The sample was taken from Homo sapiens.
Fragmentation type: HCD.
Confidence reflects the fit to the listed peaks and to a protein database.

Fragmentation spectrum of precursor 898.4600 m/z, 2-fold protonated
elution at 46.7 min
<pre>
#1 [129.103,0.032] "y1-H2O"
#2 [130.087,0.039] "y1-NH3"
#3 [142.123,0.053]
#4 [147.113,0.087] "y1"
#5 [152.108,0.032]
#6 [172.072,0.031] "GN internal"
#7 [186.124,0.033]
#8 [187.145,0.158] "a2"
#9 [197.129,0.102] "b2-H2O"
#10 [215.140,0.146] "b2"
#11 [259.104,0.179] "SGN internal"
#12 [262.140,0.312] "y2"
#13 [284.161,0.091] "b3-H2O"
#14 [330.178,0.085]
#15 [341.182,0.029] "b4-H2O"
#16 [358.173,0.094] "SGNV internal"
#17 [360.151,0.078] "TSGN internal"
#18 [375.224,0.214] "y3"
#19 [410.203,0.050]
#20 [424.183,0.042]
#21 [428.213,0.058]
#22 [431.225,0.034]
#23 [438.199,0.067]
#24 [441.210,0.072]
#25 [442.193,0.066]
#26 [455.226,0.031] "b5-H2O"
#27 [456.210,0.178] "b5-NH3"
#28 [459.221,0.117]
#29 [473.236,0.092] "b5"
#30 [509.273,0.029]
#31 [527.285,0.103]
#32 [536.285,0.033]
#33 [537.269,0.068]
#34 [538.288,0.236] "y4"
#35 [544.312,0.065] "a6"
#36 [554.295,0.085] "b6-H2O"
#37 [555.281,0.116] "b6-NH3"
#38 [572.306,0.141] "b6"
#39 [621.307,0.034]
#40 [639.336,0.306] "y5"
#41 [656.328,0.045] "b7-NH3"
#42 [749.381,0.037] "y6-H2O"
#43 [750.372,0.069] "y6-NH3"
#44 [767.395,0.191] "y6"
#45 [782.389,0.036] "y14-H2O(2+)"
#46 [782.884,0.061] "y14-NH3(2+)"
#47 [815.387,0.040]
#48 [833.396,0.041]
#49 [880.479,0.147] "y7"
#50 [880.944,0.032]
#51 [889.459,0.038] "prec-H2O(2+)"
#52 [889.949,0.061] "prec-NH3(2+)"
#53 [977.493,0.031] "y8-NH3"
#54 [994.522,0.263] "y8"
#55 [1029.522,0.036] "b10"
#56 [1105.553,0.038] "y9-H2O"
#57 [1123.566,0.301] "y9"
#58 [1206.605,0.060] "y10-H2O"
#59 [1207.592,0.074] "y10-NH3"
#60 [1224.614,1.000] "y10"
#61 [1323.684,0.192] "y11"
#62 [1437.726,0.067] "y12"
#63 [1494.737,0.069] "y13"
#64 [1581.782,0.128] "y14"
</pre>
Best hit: LTSGNVTENLQTYIDK - almost certain, 99%
Calculated monoisotopic mass: 1794.9000 Da | Precursor mass error: +3.1 ppm | Share of listed intensity explained: 84% | Protein's organism: Homo sapiens | Order taken from the database: L1-T2